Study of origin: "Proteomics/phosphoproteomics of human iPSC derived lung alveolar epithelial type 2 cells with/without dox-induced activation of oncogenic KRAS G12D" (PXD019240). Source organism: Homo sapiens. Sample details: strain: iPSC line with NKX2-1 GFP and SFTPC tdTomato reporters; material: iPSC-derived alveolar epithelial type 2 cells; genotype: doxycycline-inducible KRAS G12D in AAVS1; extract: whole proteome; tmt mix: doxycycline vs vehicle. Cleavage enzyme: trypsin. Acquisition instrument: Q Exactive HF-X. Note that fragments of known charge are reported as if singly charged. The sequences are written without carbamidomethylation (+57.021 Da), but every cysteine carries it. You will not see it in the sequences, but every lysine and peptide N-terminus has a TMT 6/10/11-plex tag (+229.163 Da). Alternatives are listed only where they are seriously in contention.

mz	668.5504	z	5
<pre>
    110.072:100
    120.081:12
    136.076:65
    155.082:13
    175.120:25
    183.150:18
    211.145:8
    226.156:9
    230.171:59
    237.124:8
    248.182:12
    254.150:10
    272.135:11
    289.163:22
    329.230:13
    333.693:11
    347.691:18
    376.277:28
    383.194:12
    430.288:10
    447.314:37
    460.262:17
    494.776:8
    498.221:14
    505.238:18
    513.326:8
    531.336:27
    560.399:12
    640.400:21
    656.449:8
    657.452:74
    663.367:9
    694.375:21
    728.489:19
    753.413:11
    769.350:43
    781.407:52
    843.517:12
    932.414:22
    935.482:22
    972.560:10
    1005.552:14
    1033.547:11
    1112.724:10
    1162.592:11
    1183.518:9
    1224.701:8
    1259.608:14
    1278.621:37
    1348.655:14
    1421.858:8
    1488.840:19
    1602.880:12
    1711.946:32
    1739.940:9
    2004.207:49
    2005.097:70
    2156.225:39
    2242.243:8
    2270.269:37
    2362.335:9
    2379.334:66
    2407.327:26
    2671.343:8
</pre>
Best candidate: VTTHPLAKDKMMN[Deamidated]GGHYTYSENR
Confidence: medium, 80%
Ion assignments:
y1	175.120
y2	289.163
y4	505.238
y6	769.350
y7	932.414
y10	1183.518
y19	2671.343
b2	430.288
b3	531.336
b9	1421.858
b13	2156.225
b15	2270.269
b16	2407.327
y2-NH3	272.135
b3-H2O	513.326
a16	2379.334
imm. H	110.072
imm. Y	136.076
intact tag	230.171